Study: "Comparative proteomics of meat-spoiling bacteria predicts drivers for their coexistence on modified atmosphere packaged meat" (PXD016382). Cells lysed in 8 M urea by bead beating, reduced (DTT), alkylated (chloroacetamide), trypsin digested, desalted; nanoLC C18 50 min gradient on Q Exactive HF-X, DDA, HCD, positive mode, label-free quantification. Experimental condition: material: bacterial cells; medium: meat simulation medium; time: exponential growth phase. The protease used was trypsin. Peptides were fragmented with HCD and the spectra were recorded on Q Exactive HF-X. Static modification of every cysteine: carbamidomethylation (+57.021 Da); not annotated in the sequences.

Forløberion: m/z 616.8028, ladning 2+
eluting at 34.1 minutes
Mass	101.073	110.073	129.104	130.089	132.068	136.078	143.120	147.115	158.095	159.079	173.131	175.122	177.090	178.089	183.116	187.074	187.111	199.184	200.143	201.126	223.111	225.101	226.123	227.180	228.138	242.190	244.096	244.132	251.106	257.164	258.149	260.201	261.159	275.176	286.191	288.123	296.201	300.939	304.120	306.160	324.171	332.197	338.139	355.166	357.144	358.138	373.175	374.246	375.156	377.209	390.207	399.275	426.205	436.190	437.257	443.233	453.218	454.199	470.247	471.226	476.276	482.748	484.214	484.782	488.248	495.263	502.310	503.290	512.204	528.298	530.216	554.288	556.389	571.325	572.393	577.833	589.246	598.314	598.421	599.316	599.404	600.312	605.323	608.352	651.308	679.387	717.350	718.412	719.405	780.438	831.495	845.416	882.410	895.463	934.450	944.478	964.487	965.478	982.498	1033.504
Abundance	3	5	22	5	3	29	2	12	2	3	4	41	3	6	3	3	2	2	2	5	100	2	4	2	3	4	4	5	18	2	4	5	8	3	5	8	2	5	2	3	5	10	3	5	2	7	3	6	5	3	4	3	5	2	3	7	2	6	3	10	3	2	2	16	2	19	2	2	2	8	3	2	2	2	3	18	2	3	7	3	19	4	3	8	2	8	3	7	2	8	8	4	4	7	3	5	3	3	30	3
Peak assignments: 147.115 y1 | 261.159 y2 | 332.197 y3 | 495.263 y4 | 608.352 y5 | 679.387 y6 | 780.438 y7 | 895.463 y8 | 982.498 y9 | 251.106 b2 | 338.139 b3 | 129.104 y1-H2O | 130.089 y1-NH3 | 244.132 y2-NH3 | 964.487 y9-H2O | 965.478 y9-NH3 | 482.748 y9-H2O++ | 223.111 a2 | 288.123 internal DTA | 304.120 internal SDT | 375.156 internal SDTA | 136.078 imm. Y
Likeliest peptide: SYSDTAIYANK
Match confidence: confident, 99%
PTMs: none; Molecular formula: C54H81N13O20; Theoretical neutral mass: 1231.5721 Da; Precursor mass error: +15.4 ppm; Stretches of unproven order: S1-Y2